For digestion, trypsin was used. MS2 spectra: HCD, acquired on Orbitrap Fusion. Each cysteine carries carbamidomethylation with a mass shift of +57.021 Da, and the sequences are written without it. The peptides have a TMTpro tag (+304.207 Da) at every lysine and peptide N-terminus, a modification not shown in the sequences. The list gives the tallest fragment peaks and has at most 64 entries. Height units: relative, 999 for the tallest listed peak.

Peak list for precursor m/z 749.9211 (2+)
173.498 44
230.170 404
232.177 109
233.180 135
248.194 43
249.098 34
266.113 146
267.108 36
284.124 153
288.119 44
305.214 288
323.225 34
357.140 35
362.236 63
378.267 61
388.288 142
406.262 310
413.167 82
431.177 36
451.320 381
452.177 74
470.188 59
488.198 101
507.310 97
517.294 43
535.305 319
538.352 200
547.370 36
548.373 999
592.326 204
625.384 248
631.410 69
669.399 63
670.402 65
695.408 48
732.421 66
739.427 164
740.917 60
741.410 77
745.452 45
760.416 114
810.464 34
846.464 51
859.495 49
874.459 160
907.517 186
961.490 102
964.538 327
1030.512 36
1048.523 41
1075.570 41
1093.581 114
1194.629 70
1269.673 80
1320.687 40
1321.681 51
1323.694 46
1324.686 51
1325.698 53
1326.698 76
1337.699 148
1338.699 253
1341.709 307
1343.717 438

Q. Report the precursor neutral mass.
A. Multiplying (m/z − 1.00728) by 2 gives a neutral mass of 1497.828 Da.

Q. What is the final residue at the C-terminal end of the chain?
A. The residue is lysine (K).

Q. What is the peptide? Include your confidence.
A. TEGPANSSK
Confidence: confident, 99%

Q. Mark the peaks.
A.
266.113	int(EGP-H2O)
284.124	int(EGP)
305.214	cleaved tag
378.267	a_1
406.262	b_1
451.320	y_1
507.310	a_2
517.294	b_2-H2O
535.305	b_2
538.352	y_2
592.326	b_3
625.384	y_3
732.421	a_5
739.427	y_4
740.917	prec-H2O(2+)
741.410	prec-NH3(2+)
760.416	b_5
810.464	y_5
846.464	a_6
874.459	b_6
907.517	y_6
961.490	b_7
964.538	y_7
1030.512	b_8-H2O
1048.523	b_8
1075.570	y_8-H2O
1093.581	y_8

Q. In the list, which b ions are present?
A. b1, b2, b3, b5, b6, b7 and b8.

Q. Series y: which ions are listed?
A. y1, y2, y3, y4, y5, y6, y7 and y8.